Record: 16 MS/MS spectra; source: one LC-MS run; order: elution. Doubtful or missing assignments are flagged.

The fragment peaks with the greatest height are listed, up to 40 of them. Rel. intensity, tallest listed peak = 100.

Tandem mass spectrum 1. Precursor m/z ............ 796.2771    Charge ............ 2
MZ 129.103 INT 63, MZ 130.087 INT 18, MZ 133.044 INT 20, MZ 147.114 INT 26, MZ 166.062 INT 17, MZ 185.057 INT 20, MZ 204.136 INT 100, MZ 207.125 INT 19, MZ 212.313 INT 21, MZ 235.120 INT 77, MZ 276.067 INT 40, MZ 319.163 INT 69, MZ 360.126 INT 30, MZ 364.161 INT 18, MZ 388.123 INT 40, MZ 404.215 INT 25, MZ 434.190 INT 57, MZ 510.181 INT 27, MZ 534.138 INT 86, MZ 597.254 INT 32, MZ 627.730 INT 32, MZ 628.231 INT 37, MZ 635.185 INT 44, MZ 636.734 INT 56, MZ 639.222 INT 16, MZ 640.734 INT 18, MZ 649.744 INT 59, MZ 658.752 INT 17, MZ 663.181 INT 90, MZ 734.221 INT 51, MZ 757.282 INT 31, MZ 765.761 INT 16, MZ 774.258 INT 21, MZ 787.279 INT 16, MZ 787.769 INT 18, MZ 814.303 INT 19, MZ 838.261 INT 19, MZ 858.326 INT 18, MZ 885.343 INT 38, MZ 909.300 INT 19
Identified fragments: 129.103 [y1-H2O+], 130.087 [y1-NH3+], 133.044 [a1+], 147.114 [y1+], 204.136 [y2+], 207.125 [int PH-CO], 235.120 [int PH], 276.067 [b2+], 319.163 [y3+], 388.123 [int PHE(+23.96)], 434.190 [y4+], 510.181 [b4+], 597.254 [y5+], 635.185 [a5+], 649.744 [y11-H2O++], 658.752 [y11++], 663.181 [b5+], 734.221 [b6+], 757.282 [y6+], 787.279 [precursor-H2O++], 787.769 [precursor-NH3++], 858.326 [y7+]
Potential peptides:
1. C(+57.02)DPHEATC(+57.02)YDDGK and an aluminium ion in place of three protons (+23.958 Da), position not fixed by the fragments - strong, 90%
Protein's organism: Homo sapiens

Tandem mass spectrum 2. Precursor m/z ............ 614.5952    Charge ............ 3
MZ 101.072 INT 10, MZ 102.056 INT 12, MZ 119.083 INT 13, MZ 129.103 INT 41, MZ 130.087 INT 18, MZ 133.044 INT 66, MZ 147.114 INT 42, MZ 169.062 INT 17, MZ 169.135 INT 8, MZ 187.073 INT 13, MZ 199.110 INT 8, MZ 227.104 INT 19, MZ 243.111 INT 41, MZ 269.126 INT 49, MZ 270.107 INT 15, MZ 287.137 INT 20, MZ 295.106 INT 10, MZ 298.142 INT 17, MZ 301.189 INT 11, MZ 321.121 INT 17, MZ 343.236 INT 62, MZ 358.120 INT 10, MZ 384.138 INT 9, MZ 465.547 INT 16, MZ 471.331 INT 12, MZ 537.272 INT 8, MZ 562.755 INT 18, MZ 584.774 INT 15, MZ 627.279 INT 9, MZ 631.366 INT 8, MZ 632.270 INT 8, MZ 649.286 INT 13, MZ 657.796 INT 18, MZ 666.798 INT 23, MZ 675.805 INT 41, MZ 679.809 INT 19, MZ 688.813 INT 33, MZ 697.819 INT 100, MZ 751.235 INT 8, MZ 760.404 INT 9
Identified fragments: 102.056 [a1+], 129.103 [y1-H2O+], 130.087 [y1-NH3+], 133.044 [Imm-C(cam)], 147.114 [y1+], 169.062 [b2-H2O+], 187.073 [b2+], 199.110 [int PT], 270.107 [b3-H2O+], 343.236 [y3+], 471.331 [y4+], 537.272 [y9++], 631.366 [y5+], 649.286 [y11++], 688.813 [y12-H2O++], 697.819 [y12++], 751.235 [b7-H2O+], 760.404 [y6+]
Potential peptides:
1. EGTC(+57.02)PEAPTDEC(+57.02)KPVK with an aluminium ion in place of three protons (+23.958 Da); the site is not settled - strong, 90%
Protein's organism: Homo sapiens

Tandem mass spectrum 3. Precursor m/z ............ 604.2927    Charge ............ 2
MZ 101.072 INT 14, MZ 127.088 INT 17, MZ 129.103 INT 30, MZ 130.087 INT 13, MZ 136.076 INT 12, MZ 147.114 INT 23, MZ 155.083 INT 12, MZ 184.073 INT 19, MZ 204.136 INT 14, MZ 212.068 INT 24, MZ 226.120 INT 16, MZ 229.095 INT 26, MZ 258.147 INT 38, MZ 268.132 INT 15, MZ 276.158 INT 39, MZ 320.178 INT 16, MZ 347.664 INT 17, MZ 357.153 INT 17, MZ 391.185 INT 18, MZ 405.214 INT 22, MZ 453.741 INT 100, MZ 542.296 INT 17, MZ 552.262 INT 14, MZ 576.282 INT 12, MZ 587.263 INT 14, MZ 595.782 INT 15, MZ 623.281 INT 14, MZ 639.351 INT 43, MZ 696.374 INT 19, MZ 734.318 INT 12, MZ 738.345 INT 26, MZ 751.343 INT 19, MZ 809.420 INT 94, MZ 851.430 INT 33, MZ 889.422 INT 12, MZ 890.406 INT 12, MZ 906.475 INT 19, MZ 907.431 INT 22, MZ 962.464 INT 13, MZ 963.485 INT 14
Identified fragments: 101.072 [Imm-Q], 129.103 [y1-H2O+], 130.087 [y1-NH3+], 147.114 [y1+], 212.068 [b2-NH3+], 229.095 [b2+], 258.147 [y2-H2O+], 276.158 [y2+], 357.153 [b3+], 391.185 [y3+], 595.782 [precursor-NH3++], 738.345 [y6+], 851.430 [y7+], 962.464 [y8-NH3+]
Potential peptides:
1. NNQID(-18.01)HIDEK - moderate, 80%
2. something else - very weak, 20%

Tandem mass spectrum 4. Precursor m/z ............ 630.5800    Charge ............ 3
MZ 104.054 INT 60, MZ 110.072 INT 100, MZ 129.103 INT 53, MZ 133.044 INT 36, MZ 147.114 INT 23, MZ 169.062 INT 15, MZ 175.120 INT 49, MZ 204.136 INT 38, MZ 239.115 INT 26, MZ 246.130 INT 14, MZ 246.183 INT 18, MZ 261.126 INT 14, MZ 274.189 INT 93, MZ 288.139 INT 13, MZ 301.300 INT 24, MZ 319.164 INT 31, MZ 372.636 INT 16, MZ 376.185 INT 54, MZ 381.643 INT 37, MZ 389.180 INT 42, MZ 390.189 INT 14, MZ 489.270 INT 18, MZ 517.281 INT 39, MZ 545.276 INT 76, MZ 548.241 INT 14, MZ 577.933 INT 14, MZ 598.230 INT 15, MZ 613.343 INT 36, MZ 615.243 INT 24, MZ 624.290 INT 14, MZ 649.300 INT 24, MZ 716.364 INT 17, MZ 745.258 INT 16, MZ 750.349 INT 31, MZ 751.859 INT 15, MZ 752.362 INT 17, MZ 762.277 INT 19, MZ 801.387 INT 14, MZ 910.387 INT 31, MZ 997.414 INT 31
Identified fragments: 104.054 [Imm-M], 129.103 [y1-H2O+], 133.044 [Imm-C(cam)], 147.114 [y1+], 169.062 [b2-NH3+], 204.136 [y2+], 319.164 [y3+], 376.185 [y4+], 489.270 [y5+], 615.243 [b6+], 649.300 [y6+], 745.258 [b7-NH3+], 750.349 [y7+], 762.277 [b7+], 910.387 [y8+], 997.414 [y9+]
Potential peptides:
1. QGEN(+0.98)GQM(+15.99)MSC(+57.02)TC(+57.02)LGN(+0.98)GK - strong, 85%
2. something else - very weak, 15%
Chemical formula: C70H116N22O31S4
Monoisotopic mass: 1888.7060 Da
Precursor error: +6.4 ppm
Cleavages seen: 11 of 16
Protein's organism: Homo sapiens
Order not shown by the fragments: Q1-Q6

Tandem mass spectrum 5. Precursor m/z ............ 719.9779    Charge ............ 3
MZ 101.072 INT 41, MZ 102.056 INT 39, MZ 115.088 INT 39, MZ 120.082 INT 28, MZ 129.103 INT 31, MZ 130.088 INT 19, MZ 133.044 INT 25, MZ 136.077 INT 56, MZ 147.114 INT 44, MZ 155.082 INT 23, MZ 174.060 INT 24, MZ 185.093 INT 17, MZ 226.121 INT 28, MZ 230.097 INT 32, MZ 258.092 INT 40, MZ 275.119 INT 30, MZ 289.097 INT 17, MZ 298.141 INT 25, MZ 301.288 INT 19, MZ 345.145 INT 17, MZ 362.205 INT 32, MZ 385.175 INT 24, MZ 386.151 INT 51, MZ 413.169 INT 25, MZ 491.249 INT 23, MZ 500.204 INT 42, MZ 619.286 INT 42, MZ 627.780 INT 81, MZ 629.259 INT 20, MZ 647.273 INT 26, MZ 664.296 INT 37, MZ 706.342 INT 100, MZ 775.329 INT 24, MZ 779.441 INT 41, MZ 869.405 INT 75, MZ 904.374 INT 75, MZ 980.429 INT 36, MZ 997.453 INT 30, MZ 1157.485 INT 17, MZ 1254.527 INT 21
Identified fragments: 101.072 [Imm-Q], 102.056 [Imm-E], 120.082 [Imm-F], 129.103 [y1-H2O+], 130.088 [y1-NH3+], 133.044 [Imm-C(cam)], 136.077 [Imm-Y], 147.114 [y1+], 185.093 [b2+], 230.097 [int PC(+57.02)-CO], 258.092 [int PC(+57.02)], 289.097 [int C(+57.02)Q], 298.141 [int PAE], 345.145 [int SQE], 362.205 [y3+], 385.175 [b4+], 386.151 [int PC(+57.02)Q], 413.169 [int PAED], 491.249 [y4+], 500.204 [b5+], 627.780 [y10++], 629.259 [b6-H2O+], 647.273 [b6+], 706.342 [y6+], 775.329 [b7+], 869.405 [y7+], 904.374 [b8+], 980.429 [y8-NH3+], 997.453 [y8+], 1157.485 [y9+]
Potential peptides:
1. SPAEDFQEPC(+57.02)QYSQESQK - very strong, 99%
Chemical formula: C90H132N24O36S
Monoisotopic mass: 2156.8957 Da
Precursor error: +7.5 ppm
Cleavages seen: 13 of 17
Protein's organism: Homo sapiens
Order not shown by the fragments: S1-P2, A3-E4, S13-Q14, S16-Q17

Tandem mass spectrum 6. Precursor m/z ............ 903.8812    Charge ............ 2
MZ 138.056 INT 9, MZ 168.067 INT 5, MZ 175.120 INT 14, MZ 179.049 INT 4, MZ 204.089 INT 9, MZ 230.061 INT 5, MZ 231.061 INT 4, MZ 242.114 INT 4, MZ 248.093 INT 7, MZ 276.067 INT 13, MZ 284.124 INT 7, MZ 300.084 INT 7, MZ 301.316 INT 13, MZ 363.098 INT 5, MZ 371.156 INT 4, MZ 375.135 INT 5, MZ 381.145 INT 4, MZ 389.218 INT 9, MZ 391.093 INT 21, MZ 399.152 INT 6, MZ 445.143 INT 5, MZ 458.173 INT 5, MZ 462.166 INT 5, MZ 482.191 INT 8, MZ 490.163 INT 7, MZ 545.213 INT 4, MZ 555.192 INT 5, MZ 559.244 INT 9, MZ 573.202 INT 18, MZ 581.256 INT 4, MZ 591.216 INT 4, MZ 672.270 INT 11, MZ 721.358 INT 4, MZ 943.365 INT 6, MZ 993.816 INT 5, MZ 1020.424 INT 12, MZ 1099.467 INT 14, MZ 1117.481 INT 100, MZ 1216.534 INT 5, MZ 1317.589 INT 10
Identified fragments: 175.120 [y1+], 231.061 [b2+], 276.067 [int N(+0.98)C(+57.02)], 363.098 [a3+], 375.135 [int N(+0.98)C(+57.02)V], 389.218 [y3+], 391.093 [b3+], 462.166 [a4+], 490.163 [b4+], 559.244 [y10++], 573.202 [b5-H2O+], 591.216 [b5+], 672.270 [b6-H2O+], 1020.424 [y9+], 1099.467 [y10-H2O+], 1117.481 [y10+], 1216.534 [y11+], 1317.589 [y12+]
Potential peptides:
1. DN(+0.98)C(+57.02)VTVPN(+0.98)SGQEDVDR - moderate, 75%
2. DN(+0.98)C(+57.02)VTVPNSGQ(+0.98)EDVDR - very weak, 20%
Protein's organism: Homo sapiens

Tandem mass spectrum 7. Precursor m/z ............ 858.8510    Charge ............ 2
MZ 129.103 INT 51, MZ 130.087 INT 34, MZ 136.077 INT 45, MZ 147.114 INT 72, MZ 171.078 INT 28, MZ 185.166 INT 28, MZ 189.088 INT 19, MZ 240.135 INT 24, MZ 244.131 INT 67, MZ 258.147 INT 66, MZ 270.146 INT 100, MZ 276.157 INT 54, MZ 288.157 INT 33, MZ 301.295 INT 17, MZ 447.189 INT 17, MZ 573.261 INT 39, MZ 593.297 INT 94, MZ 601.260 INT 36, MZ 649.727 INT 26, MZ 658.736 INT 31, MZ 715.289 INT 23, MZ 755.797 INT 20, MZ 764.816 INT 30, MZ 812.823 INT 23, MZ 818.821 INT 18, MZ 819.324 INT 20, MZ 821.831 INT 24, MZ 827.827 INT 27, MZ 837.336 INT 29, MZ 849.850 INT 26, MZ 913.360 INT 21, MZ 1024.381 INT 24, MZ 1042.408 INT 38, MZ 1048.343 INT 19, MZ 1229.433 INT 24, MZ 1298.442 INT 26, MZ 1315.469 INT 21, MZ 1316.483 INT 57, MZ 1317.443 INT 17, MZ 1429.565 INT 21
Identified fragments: 129.103 [y1-H2O+], 130.087 [y1-NH3+], 136.077 [Imm-Y], 147.114 [y1+], 171.078 [b2-H2O+], 189.088 [b2+], 258.147 [y2-H2O+], 270.146 [b3-H2O+], 276.157 [y2+], 288.157 [b3+], 447.189 [int PGYE], 593.297 [y5+], 649.727 [y10-H2O++], 658.736 [y10++], 764.816 [y12++], 849.850 [precursor-H2O++], 913.360 [y7+], 1048.343 [y8-H2O+], 1229.433 [y9+], 1298.442 [y10-H2O+]
Potential peptides:
1. STVISYEC(+57.02)C(+57.02)PGYEK with an aluminium ion in place of three protons (+23.958 Da); the site is not settled - strong, 90%
Protein's organism: Homo sapiens

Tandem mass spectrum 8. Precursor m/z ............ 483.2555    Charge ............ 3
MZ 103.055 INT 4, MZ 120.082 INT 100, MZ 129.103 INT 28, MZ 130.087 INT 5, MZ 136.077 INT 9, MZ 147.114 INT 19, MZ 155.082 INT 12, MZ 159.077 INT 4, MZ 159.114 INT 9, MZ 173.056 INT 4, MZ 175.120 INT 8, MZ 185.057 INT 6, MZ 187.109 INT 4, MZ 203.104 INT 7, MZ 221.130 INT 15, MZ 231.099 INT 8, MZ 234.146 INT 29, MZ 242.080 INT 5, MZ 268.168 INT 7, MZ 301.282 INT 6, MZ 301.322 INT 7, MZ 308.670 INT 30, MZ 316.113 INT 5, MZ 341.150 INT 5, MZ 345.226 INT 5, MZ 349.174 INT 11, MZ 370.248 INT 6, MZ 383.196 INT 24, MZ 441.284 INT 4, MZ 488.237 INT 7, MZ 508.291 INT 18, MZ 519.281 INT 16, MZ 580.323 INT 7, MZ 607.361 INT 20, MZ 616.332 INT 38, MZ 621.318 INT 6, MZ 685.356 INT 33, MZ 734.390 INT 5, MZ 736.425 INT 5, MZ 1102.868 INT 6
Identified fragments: 120.082 [Imm-F], 129.103 [y1-H2O+], 130.087 [y1-NH3+], 147.114 [y1+], 155.082 [int PG], 234.146 [y2+], 268.168 [int PGI], 308.670 [y6++], 316.113 [int AED], 349.174 [y3+], 370.248 [b3+], 383.196 [int PGID], 441.284 [b4+], 519.281 [y5+], 616.332 [y6+], 685.356 [b6+]
Potential peptides:
1. KQIAEDFPGIDSK - very strong, 99%
Chemical formula: C64H102N16O22
Monoisotopic mass: 1446.7355 Da
Precursor error: +6.4 ppm
Cleavages seen: 8 of 12
Protein's organism: Homo sapiens
Order not shown by the fragments: K1-I3, E5-D6, G9-I10

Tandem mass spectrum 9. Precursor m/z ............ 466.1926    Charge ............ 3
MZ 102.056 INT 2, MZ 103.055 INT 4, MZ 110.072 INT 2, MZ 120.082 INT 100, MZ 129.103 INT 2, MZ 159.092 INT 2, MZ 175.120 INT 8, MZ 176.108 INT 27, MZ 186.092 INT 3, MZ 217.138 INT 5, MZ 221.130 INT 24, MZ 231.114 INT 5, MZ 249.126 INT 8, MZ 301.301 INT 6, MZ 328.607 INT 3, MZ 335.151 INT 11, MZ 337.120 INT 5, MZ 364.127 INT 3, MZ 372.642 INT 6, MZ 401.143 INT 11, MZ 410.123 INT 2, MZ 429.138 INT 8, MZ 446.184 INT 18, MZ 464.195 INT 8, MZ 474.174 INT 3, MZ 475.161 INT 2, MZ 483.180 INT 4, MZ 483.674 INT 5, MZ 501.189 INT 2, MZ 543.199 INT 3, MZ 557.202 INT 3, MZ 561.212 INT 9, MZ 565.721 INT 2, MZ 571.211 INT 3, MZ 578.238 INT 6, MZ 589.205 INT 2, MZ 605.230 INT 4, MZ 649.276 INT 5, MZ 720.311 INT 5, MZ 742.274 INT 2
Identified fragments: 102.056 [Imm-E], 120.082 [Imm-F], 175.120 [y1+], 221.130 [a2+], 231.114 [b2-H2O+], 249.126 [b2+], 335.151 [y2+], 429.138 [int FQE(+23.96)], 446.184 [y3-H2O+], 464.195 [y3+], 475.161 [int ANEC(+57.02)], 501.189 [y8++], 561.212 [y4-NH3+], 565.721 [y9-H2O++], 578.238 [y4+], 649.276 [y5+], 720.311 [y6+]
Potential peptides:
1. FTFQEAANEC(+57.02)R plus an aluminium ion in place of three protons (+23.958 Da), site not determined - strong, 90%
Protein's organism: Homo sapiens

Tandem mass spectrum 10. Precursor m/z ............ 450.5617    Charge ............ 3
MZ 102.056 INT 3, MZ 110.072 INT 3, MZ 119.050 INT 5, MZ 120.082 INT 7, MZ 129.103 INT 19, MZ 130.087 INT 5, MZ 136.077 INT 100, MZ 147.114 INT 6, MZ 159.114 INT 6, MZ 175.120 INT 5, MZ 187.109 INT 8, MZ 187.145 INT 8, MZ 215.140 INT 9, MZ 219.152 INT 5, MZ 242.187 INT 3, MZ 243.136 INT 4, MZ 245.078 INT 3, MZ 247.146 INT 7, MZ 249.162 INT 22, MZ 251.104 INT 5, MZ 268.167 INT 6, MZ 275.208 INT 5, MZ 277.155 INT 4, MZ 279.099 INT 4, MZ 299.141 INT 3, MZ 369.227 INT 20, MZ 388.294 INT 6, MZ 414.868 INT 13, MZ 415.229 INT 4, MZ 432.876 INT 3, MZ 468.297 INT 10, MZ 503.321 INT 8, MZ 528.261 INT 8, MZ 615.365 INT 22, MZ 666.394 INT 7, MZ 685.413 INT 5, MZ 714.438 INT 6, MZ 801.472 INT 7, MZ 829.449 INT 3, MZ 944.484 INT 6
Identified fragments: 102.056 [Imm-E], 129.103 [y1-H2O+], 130.087 [y1-NH3+], 136.077 [Imm-Y], 147.114 [y1+], 215.140 [int LE-CO], 242.187 [int LK], 243.136 [int LE], 245.078 [int EN(+0.98)], 249.162 [a2+], 251.104 [int N(+0.98)Y-CO], 275.208 [y2+], 277.155 [b2+], 279.099 [int N(+0.98)Y], 388.294 [y3+], 415.229 [y6++], 503.321 [y4+], 528.261 [y8-H2O++], 829.449 [y6+], 944.484 [y7+]
Potential peptides:
1. YLEN(+0.98)YYDLKK - very strong, 99%
Chemical formula: C64H92N12O20
Monoisotopic mass: 1348.6551 Da
Precursor error: +6.1 ppm
Cleavages seen: 7 of 9
Protein's organism: Homo sapiens
Order not shown by the fragments: Y1-L2

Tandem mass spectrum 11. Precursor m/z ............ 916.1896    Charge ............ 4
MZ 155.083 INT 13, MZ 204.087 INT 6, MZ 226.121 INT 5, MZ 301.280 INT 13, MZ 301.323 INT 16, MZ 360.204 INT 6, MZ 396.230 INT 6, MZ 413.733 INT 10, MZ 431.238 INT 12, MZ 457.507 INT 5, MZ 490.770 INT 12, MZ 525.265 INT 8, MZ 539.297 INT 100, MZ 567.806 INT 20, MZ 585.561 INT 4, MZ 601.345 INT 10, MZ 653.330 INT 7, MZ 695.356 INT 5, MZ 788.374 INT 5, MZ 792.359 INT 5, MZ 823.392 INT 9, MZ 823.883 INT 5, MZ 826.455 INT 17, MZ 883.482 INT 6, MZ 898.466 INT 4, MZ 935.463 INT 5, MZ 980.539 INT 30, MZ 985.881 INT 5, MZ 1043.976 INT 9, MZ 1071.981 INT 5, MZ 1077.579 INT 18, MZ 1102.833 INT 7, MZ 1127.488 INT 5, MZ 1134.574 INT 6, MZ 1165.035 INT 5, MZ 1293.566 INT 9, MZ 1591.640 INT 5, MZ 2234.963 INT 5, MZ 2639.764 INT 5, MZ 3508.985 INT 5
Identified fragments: 155.083 [int PG], 226.121 [int PQ], 360.204 [y3+], 396.230 [int PGLQ], 413.733 [y8++], 431.238 [y4+], 490.770 [y10++], 525.265 [b6+], 539.297 [y11++], 567.806 [y12++], 601.345 [y6+], 653.330 [b7+], 823.392 [b18++], 826.455 [y8+], 883.482 [y9+], 935.463 [b11+], 980.539 [y10+], 1043.976 [b23++], 1077.579 [y11+]
Potential peptides:
1. AGEPGLQGPAGPP(+15.99)GEKGEPGDDGPSGAEGPPGPQGLAGQR - very weak, 30%
2. AGEPGLQGPAGPPGEKGEP(+15.99)GDDGPSGAEGPPGPQGLAGQR - very weak, 5%
3. something else - moderate, 65%

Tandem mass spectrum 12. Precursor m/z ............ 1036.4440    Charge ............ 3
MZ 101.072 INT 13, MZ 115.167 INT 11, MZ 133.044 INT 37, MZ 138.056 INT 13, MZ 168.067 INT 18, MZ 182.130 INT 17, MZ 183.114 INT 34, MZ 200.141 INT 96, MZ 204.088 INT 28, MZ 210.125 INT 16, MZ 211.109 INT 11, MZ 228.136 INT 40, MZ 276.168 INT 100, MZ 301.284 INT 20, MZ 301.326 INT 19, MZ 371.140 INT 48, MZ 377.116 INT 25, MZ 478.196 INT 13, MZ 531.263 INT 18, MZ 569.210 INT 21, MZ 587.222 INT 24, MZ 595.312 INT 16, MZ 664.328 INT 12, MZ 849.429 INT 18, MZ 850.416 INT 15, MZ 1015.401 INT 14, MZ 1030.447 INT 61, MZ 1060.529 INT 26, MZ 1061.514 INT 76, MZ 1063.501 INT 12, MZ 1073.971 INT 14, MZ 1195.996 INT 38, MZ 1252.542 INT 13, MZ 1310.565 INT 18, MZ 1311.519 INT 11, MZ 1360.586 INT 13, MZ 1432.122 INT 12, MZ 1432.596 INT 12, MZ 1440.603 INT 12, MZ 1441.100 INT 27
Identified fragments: 101.072 [a1+], 133.044 [Imm-C(cam)], 200.141 [a2+], 210.125 [b2-H2O+], 211.109 [b2-NH3+], 228.136 [b2+], 276.168 [y2+], 371.140 [b3-NH3+], 377.116 [int C(+57.02)TD], 531.263 [y9++], 587.222 [b5-NH3+], 850.416 [y7+], 1015.401 [b17-NH3++], 1030.447 [precursor-H2O+++], 1061.514 [y9+], 1073.971 [y18++], 1195.996 [y20++], 1252.542 [y21++], 1360.586 [y23++], 1440.603 [y24++], 1441.100 [y24++ iso1]
Potential peptides:
1. QVC(+57.02)TDIN(+0.98)EC(+57.02)ETGQHNC(+57.02)VPNSVC(+57.02)IN(+0.98)TR - moderate, 65%
2. QVC(+57.02)TDIN(+0.98)EC(+57.02)ETGQHNC(+57.02)VPN(+0.98)SVC(+57.02)INTR - very weak, 10%
3. QVC(+57.02)TDINEC(+57.02)ETGQHN(+0.98)C(+57.02)VPNSVC(+57.02)IN(+0.98)TR - very weak, 10%
4. something else - very weak, 15%
Protein's organism: Homo sapiens

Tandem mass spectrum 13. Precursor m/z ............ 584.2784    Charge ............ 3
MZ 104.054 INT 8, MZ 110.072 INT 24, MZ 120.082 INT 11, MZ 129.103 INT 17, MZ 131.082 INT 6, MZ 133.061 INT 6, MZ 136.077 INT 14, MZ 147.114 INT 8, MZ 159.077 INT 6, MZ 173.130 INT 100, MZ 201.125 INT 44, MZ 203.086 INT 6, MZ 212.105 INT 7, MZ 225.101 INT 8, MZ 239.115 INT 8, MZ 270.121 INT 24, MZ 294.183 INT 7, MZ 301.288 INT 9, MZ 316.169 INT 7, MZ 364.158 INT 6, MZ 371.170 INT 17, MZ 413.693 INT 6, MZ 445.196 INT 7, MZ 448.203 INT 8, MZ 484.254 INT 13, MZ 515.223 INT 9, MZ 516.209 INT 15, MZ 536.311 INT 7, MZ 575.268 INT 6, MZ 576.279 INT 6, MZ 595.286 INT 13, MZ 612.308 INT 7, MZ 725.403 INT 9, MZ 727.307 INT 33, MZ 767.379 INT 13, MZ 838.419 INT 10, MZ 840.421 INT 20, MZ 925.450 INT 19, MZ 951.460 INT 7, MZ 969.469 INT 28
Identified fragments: 120.082 [Imm-F], 129.103 [y1-H2O+], 147.114 [y1+], 294.183 [y2+], 364.158 [b6++], 413.693 [b7++], 448.203 [b8-H2O++], 516.209 [b4+], 536.311 [y4+], 727.307 [b6+], 767.379 [y6+], 838.419 [y7+], 925.450 [y8+]
Potential peptides:
1. DRDQ(+0.98)PNVSAAC(+57.02)LEFK - weak, 55%
2. DRDQPN(+0.98)VSAAC(+57.02)LEFK - weak, 40%
Protein's organism: Homo sapiens

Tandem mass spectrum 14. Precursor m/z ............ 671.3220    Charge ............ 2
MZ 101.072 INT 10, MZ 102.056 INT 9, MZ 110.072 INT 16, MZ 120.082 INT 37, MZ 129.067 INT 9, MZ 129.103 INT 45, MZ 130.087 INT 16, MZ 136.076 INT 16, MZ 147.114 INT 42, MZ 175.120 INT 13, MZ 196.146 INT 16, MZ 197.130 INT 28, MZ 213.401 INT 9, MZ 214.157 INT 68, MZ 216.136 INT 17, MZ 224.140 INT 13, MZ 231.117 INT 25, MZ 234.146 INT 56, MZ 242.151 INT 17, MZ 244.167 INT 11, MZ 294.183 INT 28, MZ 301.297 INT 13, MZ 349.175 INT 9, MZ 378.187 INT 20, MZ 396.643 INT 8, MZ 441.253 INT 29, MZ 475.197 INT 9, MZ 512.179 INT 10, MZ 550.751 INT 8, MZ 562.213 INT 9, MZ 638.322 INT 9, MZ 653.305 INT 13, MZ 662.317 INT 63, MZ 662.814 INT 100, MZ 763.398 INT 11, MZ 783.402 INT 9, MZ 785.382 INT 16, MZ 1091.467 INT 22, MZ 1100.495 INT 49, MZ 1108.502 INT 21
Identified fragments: 101.072 [a1+], 102.056 [Imm-E], 120.082 [Imm-F], 129.103 [y1-H2O+], 130.087 [y1-NH3+], 147.114 [y1+], 214.157 [a2+], 216.136 [y2-H2O+], 224.140 [b2-H2O+], 234.146 [y2+], 242.151 [b2+], 349.175 [y3+], 550.751 [y10++], 562.213 [b5-NH3+], 662.317 [precursor-H2O++], 662.814 [precursor-NH3++], 763.398 [y7+], 1091.467 [b10-NH3+], 1100.495 [y10+], 1108.502 [b10+]
Potential peptides:
1. QIAEDFPGIDSK, carrying a sodium ion in place of a proton (+21.982 Da) at an undetermined site - weak, 40%
2. something else - weak, 60%

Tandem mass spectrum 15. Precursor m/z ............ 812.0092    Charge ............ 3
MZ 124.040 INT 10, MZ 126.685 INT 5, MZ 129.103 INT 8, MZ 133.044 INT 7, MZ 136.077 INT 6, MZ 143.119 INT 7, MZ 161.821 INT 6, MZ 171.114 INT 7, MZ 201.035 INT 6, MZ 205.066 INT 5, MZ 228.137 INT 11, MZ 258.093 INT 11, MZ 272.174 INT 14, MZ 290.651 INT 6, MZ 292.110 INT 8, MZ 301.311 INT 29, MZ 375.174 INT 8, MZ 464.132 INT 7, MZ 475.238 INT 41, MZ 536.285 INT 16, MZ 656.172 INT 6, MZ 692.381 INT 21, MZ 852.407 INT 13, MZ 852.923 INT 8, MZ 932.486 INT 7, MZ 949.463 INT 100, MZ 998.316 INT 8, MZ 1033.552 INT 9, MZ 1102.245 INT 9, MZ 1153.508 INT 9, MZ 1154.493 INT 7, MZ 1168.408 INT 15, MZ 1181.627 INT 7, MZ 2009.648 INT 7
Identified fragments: 133.044 [Imm-C(cam)], 136.077 [Imm-Y], 143.119 [int LG-CO], 171.114 [int LG], 205.066 [int GM(+15.99)], 228.137 [int GLG], 258.093 [int PC(+57.02)], 272.174 [y2+], 375.174 [int GLGM(+15.99)], 475.238 [y8++], 536.285 [y4+], 692.381 [y6+], 852.407 [y7+], 949.463 [y8+], 1153.508 [y10+], 1168.408 [b11+]
Potential peptides:
1. GC(+57.02)GC(+57.02)C(+57.02)ATC(+57.02)ALGLGM(+15.99)PC(+57.02)GVYTPR - strong, 90%
Chemical formula: C96H156N30O32S6
Monoisotopic mass: 2432.9826 Da
Precursor error: +9.5 ppm
Cleavages seen: 7 of 21
Protein's organism: Homo sapiens
Order not shown by the fragments: G1-G11, G13-M14, G17-V18, Y19-T20, P21-R22

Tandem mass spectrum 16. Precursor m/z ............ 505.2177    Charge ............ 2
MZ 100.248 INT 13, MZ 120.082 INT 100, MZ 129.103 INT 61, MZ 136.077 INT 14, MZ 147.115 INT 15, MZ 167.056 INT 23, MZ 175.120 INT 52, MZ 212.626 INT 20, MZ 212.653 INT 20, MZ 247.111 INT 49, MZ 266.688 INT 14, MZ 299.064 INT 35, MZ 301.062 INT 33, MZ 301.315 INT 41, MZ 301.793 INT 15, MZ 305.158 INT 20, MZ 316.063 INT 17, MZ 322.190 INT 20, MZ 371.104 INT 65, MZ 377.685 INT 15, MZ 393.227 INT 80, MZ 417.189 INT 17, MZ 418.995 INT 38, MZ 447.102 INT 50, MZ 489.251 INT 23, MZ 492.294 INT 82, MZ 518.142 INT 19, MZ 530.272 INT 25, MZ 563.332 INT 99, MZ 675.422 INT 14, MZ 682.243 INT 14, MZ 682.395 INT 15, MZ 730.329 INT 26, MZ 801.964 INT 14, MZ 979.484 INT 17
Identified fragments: 120.082 [Imm-F], 175.120 [y1+], 305.158 [y2-NH3+], 316.063 [b3+], 322.190 [y2+], 393.227 [y3+], 447.102 [b4+], 492.294 [y4+], 518.142 [b5+], 563.332 [y5+]
Potential peptides:
1. C(+39.99)GDMAVAFR - moderate, 70%
2. something else - very weak, 30%

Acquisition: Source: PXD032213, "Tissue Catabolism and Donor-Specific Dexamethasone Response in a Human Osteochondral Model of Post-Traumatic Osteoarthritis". The material is from Homo sapiens. Recorded for this sample: material: explant culture medium; clinical group: normal (Collins grade 0-1); treatment: mechanical injury + TNF-alpha/IL-6/sIL-6R; dose: 60% strain impact; 25 ng/mL TNF-alpha + 50 ng/mL IL-6 + 250 ng/mL sIL-6R; time: pooled medium days 3-21; medium: low-glucose phenol red-free DMEM. Proteins were subjected to digestion with trypsin. Fragment spectra were generated by HCD and measured on Q Exactive HF-X.